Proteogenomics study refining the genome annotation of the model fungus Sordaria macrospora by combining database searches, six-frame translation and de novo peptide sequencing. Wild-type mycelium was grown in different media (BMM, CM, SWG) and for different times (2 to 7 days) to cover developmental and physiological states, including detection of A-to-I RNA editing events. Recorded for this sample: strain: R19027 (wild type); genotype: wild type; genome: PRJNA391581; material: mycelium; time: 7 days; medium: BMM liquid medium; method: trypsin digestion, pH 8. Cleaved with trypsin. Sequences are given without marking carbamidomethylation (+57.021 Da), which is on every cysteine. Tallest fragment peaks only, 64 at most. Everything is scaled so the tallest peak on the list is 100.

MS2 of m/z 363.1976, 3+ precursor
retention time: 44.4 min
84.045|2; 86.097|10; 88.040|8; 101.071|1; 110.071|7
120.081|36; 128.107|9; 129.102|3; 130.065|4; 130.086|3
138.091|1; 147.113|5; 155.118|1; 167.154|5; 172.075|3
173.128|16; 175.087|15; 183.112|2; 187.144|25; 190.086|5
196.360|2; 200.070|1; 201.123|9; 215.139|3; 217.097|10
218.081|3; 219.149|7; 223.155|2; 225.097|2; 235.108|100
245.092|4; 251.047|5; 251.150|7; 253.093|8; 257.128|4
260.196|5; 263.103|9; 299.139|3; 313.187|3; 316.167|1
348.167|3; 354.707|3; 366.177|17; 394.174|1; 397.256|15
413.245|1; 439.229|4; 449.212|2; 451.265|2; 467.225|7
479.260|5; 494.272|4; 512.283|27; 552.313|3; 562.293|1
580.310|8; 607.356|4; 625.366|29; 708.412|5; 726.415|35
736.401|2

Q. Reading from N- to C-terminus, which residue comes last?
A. K (lysine).

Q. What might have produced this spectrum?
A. DFVTLDHLK - very strong, 99%

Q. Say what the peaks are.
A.
  147.113 y1
  260.196 y2
  397.256 y3
  512.283 y4
  625.366 y5
  313.187 y5 2+
  726.415 y6
  413.245 y7 2+
  263.103 b2
  129.102 y1-H2O
  130.086 y1-NH3
  494.272 y4-H2O
  607.356 y5-H2O
  354.707 y6-H2O 2+
  245.092 b2-H2O
  88.040 a1
  235.108 a2
  173.128 internal VT-CO
  183.112 internal VT-H2O
  187.144 internal TL-CO
  201.123 internal VT
  215.139 internal TL
  223.155 internal HL-CO
  225.097 internal DH-CO
  251.150 internal HL
  253.093 internal DH
  366.177 internal LDH
  467.225 internal TLDH
  479.260 internal LDHL
  86.097 Imm-L/I
  110.071 Imm-H
  120.081 Imm-F

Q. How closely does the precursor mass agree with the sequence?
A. Calculation gives m/z 363.1976, hence an error of 0.0 ppm.

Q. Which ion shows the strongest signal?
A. Peak at m/z 235.108, assigned a2: the first 2 residues (DF), charge 1+, minus CO.

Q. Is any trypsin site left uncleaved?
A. None present.